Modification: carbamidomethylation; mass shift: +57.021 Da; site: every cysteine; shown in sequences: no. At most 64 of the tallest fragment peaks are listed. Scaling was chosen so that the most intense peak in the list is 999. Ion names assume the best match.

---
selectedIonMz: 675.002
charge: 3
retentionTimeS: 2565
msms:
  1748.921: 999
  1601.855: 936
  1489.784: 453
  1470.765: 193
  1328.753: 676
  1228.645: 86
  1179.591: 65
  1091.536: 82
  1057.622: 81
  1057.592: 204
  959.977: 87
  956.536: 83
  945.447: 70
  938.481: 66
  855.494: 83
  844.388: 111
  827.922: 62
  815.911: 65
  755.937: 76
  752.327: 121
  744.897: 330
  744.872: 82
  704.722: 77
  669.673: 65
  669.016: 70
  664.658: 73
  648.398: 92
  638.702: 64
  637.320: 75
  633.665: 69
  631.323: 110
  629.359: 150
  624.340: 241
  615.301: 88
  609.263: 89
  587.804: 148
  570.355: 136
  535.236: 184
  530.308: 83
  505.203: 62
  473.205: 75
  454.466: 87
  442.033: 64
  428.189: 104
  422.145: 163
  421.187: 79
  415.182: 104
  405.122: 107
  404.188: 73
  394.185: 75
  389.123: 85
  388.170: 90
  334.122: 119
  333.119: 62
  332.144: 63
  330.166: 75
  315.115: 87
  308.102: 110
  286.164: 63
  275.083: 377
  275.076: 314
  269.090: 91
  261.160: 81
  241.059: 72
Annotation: 570.355 = y5, 855.494 = y7, 956.536 = y8, 1057.592 = y9, 629.359 = y11++, 1328.753 = y12, 744.897 = y13++, 1601.855 = y14, 1748.921 = y15, 275.083 = b2, 422.145 = b3, 535.236 = b4, 1470.765 = y13-H2O, 405.122 = b3-NH3, 669.016 = prec-H2O+++, 261.160 = FL internal, 308.102 = CF internal, 332.144 = TTE internal, 333.119 = CAT internal, 421.187 = CFL internal
Possible peptides: {"NCFLCATVTTERPVQVK": "99%"}
Mods: only the fixed ones
Bonds covered: 9 of 16
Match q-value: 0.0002
From protein: Exocyst complex component 1 (EXOC1, Q9NV70)
Location: 35-51
Species: Homo sapiens
Precursor neutral mass: 2021.984 Da
Order not fixed by the main ion series: N1-C2, T7-V8, E11-R12, P13-K17

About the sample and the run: Organism: Homo sapiens. Recorded for this sample: strain: FreeStyle 293-F; material: cells; treatment: glucagon (1-29); dose: 1 µM; time: 10 min. The sample was digested using trypsin.